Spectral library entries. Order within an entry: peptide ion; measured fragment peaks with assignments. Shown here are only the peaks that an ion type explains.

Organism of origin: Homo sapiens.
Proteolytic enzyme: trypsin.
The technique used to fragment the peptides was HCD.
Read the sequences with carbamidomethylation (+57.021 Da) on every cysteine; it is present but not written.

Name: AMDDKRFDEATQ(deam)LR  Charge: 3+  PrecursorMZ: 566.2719
120.081	3	immonium F
175.090	38	a2
175.119	9	y1
203.085	19	b2
288.203	37	y2
318.113	4	b3
433.136	3	b4
460.569	3	y11+++
490.219	18	b8++
498.912	17	y12+++
518.294	5	y4
554.737	4	b9++
560.263	8	p-H2O+++
560.599	10	p-NH3+++
568.788	5	y9++
589.331	11	y5
632.839	50	y10++
690.349	19	y11++
696.302	3	b12-H2O++
696.800	4	b12-H2O++ isotope
705.303	23	b12++
718.368	14	y6
738.860	5	y12-H2O++
739.356	5	y12-NH3++
747.864	100	y12++
813.383	5	y13++
Confidence in the match: 0.99

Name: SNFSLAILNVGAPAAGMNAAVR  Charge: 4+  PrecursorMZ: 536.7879
120.081	7	immonium F
141.103	8	internal AP-CO
169.097	14	internal AP
175.120	9	y1
185.056	4	b2-NH3
186.124	12	internal NV-CO
202.083	22	b2
214.119	10	internal NV
226.119	3	internal GAP
228.135	12	internal LN
240.135	9	internal APA
265.656	3	y5++
271.140	8	internal NVG
274.188	9	y2
297.156	12	internal GAPA
331.176	3	y6++
341.219	3	internal ILN
342.177	7	internal NVGA
345.226	23	y3
349.151	6	b3
416.263	24	y4
418.174	3	b4-H2O
436.183	3	b4
470.739	5	y10-NH3++
479.251	100	y10++
513.279	6	y5-NH3
514.771	4	y11++
530.306	56	y5
532.246	3	b5-NH3
543.276	4	y12++
592.314	23	a6
602.293	13	b6-H2O
620.305	22	b6
661.345	13	y6
701.341	6	y7-NH3
715.378	12	b7-H2O
718.367	41	y7
733.388	20	b7
789.406	27	y8
829.448	4	b8-NH3
846.473	7	b8
860.442	12	y9
940.466	3	y10-NH3
943.489	4	b9-NH3
957.494	27	y10
960.519	10	b9
1085.559	9	y12
1187.641	3	b12
Confidence in the match: 0.99

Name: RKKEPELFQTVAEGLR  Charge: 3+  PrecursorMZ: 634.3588
143.118	7	internal VA-CO
157.109	6	y1-H2O
171.114	5	internal VA
173.129	8	internal TV-CO
175.120	34	y1
199.109	11	internal EP-CO
201.125	9	internal TV
215.140	9	internal EL-CO
227.103	32	internal EP
243.135	9	internal EL
258.109	6	internal AEG
276.134	5	internal FQ
328.196	6	y3-NH3
340.189	12	internal PEL
345.227	41	y3
356.147	6	internal EPE
376.207	5	b6-NH3++
384.723	20	b6++
428.244	5	y8-H2O++
441.267	32	b7++
474.266	15	y4
514.800	25	b8++
528.274	5	y5-NH3
542.342	7	b4
545.307	62	y5
620.839	7	b10-NH3++
644.375	50	y6
745.422	100	y7
768.443	33	b6
853.526	7	a7
855.472	7	y8-H2O
856.458	34	y8-NH3
873.484	61	y8
881.532	11	b7
1020.550	41	y9
Confidence in the match: 0.99